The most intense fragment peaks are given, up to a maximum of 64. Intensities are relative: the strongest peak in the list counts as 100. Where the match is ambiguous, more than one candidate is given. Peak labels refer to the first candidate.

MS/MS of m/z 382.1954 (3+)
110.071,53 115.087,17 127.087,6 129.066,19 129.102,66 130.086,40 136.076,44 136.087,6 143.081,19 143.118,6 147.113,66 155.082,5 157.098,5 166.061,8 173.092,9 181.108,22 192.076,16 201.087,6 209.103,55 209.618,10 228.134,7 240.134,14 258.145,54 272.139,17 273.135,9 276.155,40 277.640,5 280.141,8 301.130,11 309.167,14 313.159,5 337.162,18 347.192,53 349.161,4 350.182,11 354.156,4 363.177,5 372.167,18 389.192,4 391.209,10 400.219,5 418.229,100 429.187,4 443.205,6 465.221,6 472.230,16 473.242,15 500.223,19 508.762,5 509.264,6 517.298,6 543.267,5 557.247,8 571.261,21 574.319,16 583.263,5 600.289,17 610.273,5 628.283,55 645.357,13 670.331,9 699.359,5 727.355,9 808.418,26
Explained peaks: y1 (147.113); y2 (276.155); y3 (347.192); y4 (418.229); y4++ (209.618); y5 (517.298); y6 (574.319); y7 (645.357); y8 (808.418); y9++ (473.242); y10++ (508.762); b2 (129.066); b4 (337.162); b5 (500.223); b6 (571.261); b7 (628.283); b8 (727.355); y1-H2O (129.102); y1-NH3 (130.086); y2-H2O (258.145); y4-H2O (400.219); b7-H2O (610.273); a4 (309.167); a5 (472.230); a6 (543.267); a7 (600.289); a8 (699.359); internal AA-CO (115.087); internal AA (143.081); internal GV (157.098); internal AE-CO (173.092); internal AH-CO (181.108); internal AE (201.087); internal AH (209.103); internal AGV (228.134); internal HY-CO (273.135); internal AAH (280.141); internal HY (301.130); internal AHY (372.167); internal HYAG (429.187); internal AAHY (443.205); imm. H (110.071); imm. Y (136.076)
Interpretation: GAAHYAGVAAEK - 0.99
PTMs: none; Chemical formula: C50H77N15O16

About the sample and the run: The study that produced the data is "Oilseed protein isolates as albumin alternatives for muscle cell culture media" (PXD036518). Sample details: organism: Brassica napus; material: rapeseed protein isolate; extract: alkaline extraction, acid precipitation, soluble at pH 7.2, ultrafiltration 3 kDa. Digestion was done with trypsin. Mass spectrometer Orbitrap Exploris 480, fragmentation HCD.